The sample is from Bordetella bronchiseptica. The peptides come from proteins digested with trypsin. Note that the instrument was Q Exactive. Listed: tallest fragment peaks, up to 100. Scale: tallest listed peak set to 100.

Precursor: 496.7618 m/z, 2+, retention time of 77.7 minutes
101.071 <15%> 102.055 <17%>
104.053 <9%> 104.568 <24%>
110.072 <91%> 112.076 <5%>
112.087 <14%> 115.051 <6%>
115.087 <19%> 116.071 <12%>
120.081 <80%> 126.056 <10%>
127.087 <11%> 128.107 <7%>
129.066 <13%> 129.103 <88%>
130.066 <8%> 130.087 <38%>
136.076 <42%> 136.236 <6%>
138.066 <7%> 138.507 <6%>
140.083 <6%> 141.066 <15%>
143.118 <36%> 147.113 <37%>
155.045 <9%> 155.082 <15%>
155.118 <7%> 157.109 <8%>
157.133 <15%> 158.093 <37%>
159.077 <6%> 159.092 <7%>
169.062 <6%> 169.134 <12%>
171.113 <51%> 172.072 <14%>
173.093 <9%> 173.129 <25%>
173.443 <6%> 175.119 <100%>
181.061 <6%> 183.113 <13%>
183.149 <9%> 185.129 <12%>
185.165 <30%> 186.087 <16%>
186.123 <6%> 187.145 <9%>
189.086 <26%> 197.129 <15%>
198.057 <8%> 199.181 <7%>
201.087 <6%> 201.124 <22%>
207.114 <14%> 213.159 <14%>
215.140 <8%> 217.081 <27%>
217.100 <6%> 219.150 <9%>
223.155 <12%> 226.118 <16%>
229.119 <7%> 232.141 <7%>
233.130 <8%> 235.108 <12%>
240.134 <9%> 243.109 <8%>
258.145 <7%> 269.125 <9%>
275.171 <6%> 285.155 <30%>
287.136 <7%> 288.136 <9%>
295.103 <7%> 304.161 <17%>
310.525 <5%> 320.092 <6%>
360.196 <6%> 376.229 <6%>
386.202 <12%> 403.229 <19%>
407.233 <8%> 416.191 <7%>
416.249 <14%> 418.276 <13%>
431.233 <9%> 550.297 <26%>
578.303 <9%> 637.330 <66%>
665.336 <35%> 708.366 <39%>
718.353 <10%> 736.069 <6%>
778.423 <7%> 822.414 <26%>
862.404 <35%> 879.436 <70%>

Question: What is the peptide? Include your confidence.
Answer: LGNASFVER (confidence 99%)

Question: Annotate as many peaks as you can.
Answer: y1 = 175.119; y2 = 304.161; y3 = 403.229; y4 = 550.297; y5 = 637.330; y6 = 708.366; y7 = 822.414; y8 = 879.436; b2 = 171.113; b3 = 285.155; y1-H2O = 157.109; y1-NH3 = 158.093; y2-NH3 = 287.136; y3-NH3 = 386.202; y8-NH3 = 862.404; a2 = 143.118; int(GNA) = 243.109; immonium E = 102.055; immonium R-NH3 = 112.087; immonium F = 120.081
Likely interfering peptide: SEISFAQGR/2 at m/z 497.75, with b2 = 217.081; y2 = 232.141; y3 = 360.196; y4 = 431.233; y5 = 578.303; y6 = 665.336; y7 = 778.423